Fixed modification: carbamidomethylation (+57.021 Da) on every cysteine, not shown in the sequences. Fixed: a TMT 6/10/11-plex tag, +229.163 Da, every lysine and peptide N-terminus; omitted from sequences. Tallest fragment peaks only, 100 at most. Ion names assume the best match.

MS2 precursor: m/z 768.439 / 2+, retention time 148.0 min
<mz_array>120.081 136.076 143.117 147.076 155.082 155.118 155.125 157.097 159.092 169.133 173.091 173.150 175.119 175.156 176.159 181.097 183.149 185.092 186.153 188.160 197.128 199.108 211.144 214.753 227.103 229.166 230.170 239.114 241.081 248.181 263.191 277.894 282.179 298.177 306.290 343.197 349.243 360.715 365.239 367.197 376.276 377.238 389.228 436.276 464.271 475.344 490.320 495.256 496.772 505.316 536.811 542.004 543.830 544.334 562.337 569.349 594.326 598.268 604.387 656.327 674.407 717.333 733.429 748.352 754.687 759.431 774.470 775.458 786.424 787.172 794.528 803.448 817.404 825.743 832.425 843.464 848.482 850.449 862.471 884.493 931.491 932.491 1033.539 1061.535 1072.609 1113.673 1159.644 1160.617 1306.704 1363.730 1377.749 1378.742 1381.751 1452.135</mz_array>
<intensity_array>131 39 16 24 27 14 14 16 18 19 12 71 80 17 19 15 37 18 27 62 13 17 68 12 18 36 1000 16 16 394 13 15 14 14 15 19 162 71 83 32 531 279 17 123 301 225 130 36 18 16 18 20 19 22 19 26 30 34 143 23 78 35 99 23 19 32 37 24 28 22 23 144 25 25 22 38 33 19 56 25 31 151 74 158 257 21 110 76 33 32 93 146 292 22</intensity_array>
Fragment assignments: 376.28: y1, 475.34: y2, 604.39: y3, 733.43: y4, 1159.64: y8, 377.24: b1, 490.32: b2, 803.45: b5, 932.49: b6, 1061.54: b7, 931.49: y6-H2O, 349.24: a1, 775.46: a5, 1033.54: a7, 759.43: prec-H2O++, 120.08: imm(F), 230.17: cleaved tag
Call: FLPESEEVK
Certainty: 0.65
Other possibilities: FLPSEEEVK (0.30)
Precursor neutral mass: 1534.863 Da

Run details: The biological source of the sample is Homo sapiens. Recorded for this sample: material: lung tissue; clinical group: never-smoker lung adenocarcinoma without EGFR or ALK alteration; extract: tryptic peptides, high-pH reversed-phase fraction, global proteome; fraction: 11. The protein sample was treated with trypsin for digestion. Fragmentation by HCD; spectra measured on Q Exactive.